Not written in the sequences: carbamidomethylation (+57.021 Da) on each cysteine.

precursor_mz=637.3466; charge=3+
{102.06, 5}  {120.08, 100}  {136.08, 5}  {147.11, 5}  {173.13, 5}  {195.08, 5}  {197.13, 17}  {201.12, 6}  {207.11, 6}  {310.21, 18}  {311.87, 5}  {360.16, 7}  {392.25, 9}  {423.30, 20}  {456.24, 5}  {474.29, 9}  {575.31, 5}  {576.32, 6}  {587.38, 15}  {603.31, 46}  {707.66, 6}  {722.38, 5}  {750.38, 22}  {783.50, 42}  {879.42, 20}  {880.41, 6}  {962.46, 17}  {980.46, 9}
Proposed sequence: RMPAFFETFPVILVDK (almost certain, 99%)
Mods: none
Explained intensity: 86%
Backbone bonds with an ion: 9 of 15
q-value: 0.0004
Order not shown by the fragments: R1-A4, P10-V11, L13-D15
Peak assignments: 102.06 (immonium E); 120.08 (immonium F); 147.11 (y1); 197.13 (int PV); 310.21 (int PVI); 392.25 (y7^2); 423.30 (int PVIL); 456.24 (b4); 474.29 (y4); 575.31 (a5); 587.38 (y5); 603.31 (b5); 722.38 (a6); 750.38 (b6); 783.50 (y7); 879.42 (b7); 962.46 (b8-H2O); 980.46 (b8)

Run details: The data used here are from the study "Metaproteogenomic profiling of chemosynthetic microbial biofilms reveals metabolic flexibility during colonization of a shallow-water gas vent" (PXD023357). Conditions of this sample: organism: microbial mat metagenome (Epsilon- and Gammaproteobacteria); material: filamentous microbial biofilm; setting: shallow-water marine gas vent, about 3 m depth; extract: total protein, Laemmli buffer and urea, in-gel trypsin digest; method: label-free nanoLC-MS/MS, C18, Q Exactive HF, data-dependent acquisition. The protein sample was treated with trypsin for digestion.